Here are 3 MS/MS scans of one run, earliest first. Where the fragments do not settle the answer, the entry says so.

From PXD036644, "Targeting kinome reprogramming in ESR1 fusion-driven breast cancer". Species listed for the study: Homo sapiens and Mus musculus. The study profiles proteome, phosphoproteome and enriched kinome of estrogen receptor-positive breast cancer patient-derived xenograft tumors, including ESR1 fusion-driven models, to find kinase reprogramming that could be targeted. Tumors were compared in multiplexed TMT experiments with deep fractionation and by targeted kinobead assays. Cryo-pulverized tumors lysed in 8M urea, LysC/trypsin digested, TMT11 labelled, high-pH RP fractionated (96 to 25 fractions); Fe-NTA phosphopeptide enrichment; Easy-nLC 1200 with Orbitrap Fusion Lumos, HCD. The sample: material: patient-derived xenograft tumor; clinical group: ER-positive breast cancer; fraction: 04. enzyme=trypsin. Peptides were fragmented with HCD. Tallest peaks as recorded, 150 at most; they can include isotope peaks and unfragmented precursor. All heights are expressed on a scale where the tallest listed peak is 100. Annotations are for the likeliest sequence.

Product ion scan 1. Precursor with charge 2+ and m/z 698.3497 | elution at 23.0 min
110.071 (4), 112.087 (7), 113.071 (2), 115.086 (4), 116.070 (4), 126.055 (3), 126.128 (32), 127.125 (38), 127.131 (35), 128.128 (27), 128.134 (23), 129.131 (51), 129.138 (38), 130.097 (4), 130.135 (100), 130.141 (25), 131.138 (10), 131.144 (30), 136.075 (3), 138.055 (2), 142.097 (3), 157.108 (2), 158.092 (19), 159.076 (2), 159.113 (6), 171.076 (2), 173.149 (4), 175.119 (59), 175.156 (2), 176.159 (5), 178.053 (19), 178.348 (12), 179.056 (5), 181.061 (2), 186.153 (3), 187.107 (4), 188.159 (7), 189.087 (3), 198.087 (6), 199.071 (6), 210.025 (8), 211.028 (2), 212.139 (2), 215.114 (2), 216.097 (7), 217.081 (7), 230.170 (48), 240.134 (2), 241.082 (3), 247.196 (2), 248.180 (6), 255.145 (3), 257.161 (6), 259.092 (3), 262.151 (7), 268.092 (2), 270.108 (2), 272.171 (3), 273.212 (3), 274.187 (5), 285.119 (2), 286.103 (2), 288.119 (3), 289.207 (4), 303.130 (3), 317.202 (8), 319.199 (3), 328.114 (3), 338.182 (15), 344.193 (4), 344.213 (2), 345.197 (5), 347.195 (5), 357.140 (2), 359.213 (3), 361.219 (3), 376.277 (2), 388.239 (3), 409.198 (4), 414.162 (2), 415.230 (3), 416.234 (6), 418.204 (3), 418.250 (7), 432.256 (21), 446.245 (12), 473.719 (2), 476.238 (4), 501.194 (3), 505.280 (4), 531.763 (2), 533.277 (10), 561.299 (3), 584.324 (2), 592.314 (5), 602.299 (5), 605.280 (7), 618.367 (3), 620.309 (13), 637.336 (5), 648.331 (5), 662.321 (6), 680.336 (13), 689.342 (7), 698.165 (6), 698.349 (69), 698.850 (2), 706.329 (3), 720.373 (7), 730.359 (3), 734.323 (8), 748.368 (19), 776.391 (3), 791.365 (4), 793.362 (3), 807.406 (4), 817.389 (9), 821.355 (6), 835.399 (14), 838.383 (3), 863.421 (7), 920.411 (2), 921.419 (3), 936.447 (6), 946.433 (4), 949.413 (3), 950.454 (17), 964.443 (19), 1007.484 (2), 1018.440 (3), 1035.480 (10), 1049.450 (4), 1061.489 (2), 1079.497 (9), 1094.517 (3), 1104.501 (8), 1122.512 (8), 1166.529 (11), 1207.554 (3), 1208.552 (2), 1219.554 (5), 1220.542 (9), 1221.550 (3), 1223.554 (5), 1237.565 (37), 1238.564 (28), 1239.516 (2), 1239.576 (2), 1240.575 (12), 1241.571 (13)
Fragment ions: 175.12 (y1), 274.19 (y2), 361.22 (y3), 432.26 (y4), 561.30 (y5), 648.33 (y6), 776.39 (y7), 863.42 (y8), 950.45 (y9), 1079.50 (y10), 317.20 (b1), 446.25 (b2), 533.28 (b3), 620.31 (b4), 748.37 (b5), 835.40 (b6), 964.44 (b7), 1035.48 (b8), 1122.51 (b9), 157.11 (y1-H2O), 158.09 (y1-NH3), 257.16 (y2-NH3), 344.19 (y3-NH3), 415.23 (y4-NH3), 1061.49 (y10-H2O), 602.30 (b4-H2O), 730.36 (b5-H2O), 817.39 (b6-H2O), 946.43 (b7-H2O), 1104.50 (b9-H2O), 289.21 (a1), 418.25 (a2), 505.28 (a3), 592.31 (a4), 720.37 (a5), 807.41 (a6), 936.45 (a7), 1007.48 (a8), 1094.52 (a9), 689.34 (p-H2O^2), 698.35 (p^2), 159.08 (int. AS), 159.11 (int. SV-CO), 187.11 (int. SV), 189.09 (int. ES-CO), 198.09 (int. SQ-H2O), 199.07 (int. ES-H2O), 216.10 (int. SQ), 217.08 (int. ES), 270.11 (int. SEA-H2O), 285.12 (int. SSQ-H2O), 288.12 (int. SEA), 303.13 (int. SSQ), 112.09 (R-NH3 immonium), 230.17 (tag ion), 126.13 (reporter ion), 127.13 (reporter ion), 127.13 (reporter ion), 128.13 (reporter ion), 128.13 (reporter ion), 129.13 (reporter ion), 129.14 (reporter ion), 130.14 (reporter ion), 130.14 (reporter ion), 131.14 (reporter ion), 131.14 (reporter ion), 698.85 (p^2 iso1)
Putative IDs:
  [+229.1629]-SESSQSEASVR: 99%
Modifications: a TMT 6/10/11-plex tag on the N-terminus; Molecular formula: C52[13C]4H95N16[15N]O24; Mass error: +0.6 ppm; From protein: E3 ubiquitin-protein ligase HUWE1 (HUWE1, Q7Z6Z7)

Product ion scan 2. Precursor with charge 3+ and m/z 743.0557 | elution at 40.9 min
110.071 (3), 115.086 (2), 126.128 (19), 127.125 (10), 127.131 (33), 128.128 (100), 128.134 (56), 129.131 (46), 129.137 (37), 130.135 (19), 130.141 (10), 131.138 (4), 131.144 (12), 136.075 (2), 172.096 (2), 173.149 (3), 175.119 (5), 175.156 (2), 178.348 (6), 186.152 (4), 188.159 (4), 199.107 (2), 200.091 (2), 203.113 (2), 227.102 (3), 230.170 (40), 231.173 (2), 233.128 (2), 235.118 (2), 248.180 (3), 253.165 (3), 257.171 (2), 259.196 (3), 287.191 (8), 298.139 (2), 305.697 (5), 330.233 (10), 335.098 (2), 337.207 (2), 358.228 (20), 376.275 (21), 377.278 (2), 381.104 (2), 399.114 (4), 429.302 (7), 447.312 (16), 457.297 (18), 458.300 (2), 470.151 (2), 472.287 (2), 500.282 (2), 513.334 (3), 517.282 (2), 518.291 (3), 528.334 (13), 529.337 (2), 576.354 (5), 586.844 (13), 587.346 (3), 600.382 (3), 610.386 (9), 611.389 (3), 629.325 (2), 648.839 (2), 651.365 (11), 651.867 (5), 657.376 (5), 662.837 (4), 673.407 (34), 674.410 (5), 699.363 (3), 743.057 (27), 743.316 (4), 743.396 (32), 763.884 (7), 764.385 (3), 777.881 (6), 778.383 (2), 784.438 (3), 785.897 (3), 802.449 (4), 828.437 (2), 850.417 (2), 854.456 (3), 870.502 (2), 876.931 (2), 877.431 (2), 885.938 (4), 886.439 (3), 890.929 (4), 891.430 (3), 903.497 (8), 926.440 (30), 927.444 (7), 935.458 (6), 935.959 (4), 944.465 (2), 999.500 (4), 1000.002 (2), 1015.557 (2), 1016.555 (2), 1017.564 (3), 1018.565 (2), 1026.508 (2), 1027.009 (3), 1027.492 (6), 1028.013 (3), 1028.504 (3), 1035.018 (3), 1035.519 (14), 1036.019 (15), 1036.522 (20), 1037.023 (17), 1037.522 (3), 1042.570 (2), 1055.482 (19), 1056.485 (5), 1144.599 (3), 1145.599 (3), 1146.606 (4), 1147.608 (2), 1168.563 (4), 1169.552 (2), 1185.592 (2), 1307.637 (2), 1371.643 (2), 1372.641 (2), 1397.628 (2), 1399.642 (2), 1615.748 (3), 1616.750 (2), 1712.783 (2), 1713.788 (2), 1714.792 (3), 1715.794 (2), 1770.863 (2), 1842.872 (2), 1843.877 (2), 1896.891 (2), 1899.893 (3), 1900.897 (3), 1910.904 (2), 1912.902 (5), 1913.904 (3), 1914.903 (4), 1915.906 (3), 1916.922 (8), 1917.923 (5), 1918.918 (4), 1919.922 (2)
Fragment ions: 376.28 (y1), 447.31 (y2), 576.35 (y3), 673.41 (y4), 337.21 (y4^2), 802.45 (y5), 903.50 (y6), 586.84 (y8^2), 651.37 (y9^2), 785.90 (y12^2), 850.42 (y13^2), 1770.86 (y14), 885.94 (y14^2), 287.19 (b1), 358.23 (b2), 457.30 (b3), 528.33 (b4), 657.38 (b5), 926.44 (b8), 1055.48 (b9), 1168.56 (b10), 662.84 (b11^2), 777.88 (b13^2), 890.93 (b15^2), 784.44 (y5-H2O), 1042.57 (y7-NH3), 876.93 (y14-H2O^2), 1307.64 (b11-NH3), 259.20 (a1), 330.23 (a2), 429.30 (a3), 1027.49 (a9), 743.06 (p^3), 199.11 (int. EP-CO), 227.10 (int. EP), 298.14 (int. PEA), 399.11 (int. ED[-18.0106]GD), 500.28 (int. ELRT), 230.17 (tag ion), 126.13 (reporter ion), 127.13 (reporter ion), 127.13 (reporter ion), 128.13 (reporter ion), 128.13 (reporter ion), 129.13 (reporter ion), 129.14 (reporter ion), 130.14 (reporter ion), 130.14 (reporter ion), 131.14 (reporter ion), 131.14 (reporter ion), 231.17 (tag ion iso1), 377.28 (y1 iso1), 458.30 (b3 iso1), 529.34 (b4 iso1), 587.35 (y8^2 iso1), 651.87 (y9^2 iso1), 674.41 (y4 iso1), 743.40 (p^3 iso1), 778.38 (b13^2 iso1), 877.43 (y14-H2O^2 iso1), 886.44 (y14^2 iso1), 891.43 (b15^2 iso1), 927.44 (b8 iso1), 1028.50 (a9 iso1), 1056.49 (b9 iso1)
Putative IDs:
  [+229.1629]-GAVAED[-18.0106]GDELRTEPEAK[+229.1629]: 45%
  [+229.1629]-GAVAEDGD[-18.0106]ELRTEPEAK[+229.1629]: 45%
Positional isomers that this scan does not fully resolve.
From protein: DNA repair nuclease/redox regulator APEX1 (APEX1, P27695)

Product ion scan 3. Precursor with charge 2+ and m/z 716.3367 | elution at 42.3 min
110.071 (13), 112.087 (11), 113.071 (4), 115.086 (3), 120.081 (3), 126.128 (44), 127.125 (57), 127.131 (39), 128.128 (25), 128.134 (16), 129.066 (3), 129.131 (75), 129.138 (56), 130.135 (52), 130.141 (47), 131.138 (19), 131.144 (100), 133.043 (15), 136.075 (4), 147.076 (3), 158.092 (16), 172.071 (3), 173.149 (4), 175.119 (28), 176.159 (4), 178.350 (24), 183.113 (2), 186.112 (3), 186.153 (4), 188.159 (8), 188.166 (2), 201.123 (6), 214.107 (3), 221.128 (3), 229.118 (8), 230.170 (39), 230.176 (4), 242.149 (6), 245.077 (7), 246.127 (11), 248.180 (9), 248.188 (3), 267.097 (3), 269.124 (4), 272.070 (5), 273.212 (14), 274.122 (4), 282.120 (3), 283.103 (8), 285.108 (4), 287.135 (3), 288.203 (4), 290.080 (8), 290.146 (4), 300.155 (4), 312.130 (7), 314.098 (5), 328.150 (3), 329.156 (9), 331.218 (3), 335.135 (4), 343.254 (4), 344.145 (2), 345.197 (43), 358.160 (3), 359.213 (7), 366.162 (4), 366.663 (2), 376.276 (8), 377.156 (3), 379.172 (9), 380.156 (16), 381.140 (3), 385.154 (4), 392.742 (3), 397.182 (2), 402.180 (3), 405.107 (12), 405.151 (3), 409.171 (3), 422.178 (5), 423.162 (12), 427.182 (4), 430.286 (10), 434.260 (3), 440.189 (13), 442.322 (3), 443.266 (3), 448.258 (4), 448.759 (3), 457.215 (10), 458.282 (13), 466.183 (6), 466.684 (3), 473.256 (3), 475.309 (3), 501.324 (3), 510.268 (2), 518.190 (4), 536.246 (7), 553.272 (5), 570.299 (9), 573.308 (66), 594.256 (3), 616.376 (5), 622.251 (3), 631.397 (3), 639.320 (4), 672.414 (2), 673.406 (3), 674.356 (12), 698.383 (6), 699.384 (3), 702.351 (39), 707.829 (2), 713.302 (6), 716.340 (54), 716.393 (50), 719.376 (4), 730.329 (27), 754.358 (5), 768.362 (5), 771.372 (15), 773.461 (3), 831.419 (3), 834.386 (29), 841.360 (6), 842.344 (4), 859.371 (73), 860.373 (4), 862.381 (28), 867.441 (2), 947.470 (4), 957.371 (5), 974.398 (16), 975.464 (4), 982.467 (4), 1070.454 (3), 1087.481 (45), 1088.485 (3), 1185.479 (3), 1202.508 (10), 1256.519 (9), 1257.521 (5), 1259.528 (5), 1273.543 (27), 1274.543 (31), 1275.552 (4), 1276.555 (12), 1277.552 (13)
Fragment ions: 175.12 (y1), 329.16 (y3), 457.22 (y4), 570.30 (y5), 730.33 (y6), 859.37 (y7), 974.40 (y8), 1087.48 (y9), 345.20 (b1), 458.28 (b2), 573.31 (b3), 702.35 (b4), 862.38 (b5), 975.46 (b6), 158.09 (y1-NH3), 312.13 (y3-NH3), 440.19 (y4-NH3), 553.27 (y5-NH3), 713.30 (y6-NH3), 841.36 (y7-H2O), 842.34 (y7-NH3), 957.37 (y8-NH3), 1070.45 (y9-NH3), 430.29 (a2), 674.36 (a4), 834.39 (a5), 947.47 (a6), 707.83 (p-NH3^2), 716.34 (p^2), 201.12 (int. ID-CO), 229.12 (int. ID), 242.15 (int. LQ), 245.08 (int. DE), 246.13 (int. C[+57.0215]L-CO), 272.07 (int. EC[+57.0215]-H2O), 274.12 (int. C[+57.0215]L), 283.10 (int. QN[-17.0265]G), 290.08 (int. EC[+57.0215]), 358.16 (int. IDE), 402.18 (int. C[+57.0215]LQ), 405.11 (int. DEC[+57.0215]), 518.19 (int. IDEC[+57.0215]), 112.09 (R-NH3 immonium), 133.04 (C(cam) immonium), 230.17 (tag ion), 126.13 (reporter ion), 127.13 (reporter ion), 127.13 (reporter ion), 128.13 (reporter ion), 128.13 (reporter ion), 129.13 (reporter ion), 129.14 (reporter ion), 130.14 (reporter ion), 130.14 (reporter ion), 131.14 (reporter ion), 131.14 (reporter ion), 860.37 (y7 iso1), 1088.49 (y9 iso1)
Putative IDs:
  [+229.1629]-DIDEC[+57.0215]LQN[-17.0265]GR: 70%
  something else: 30%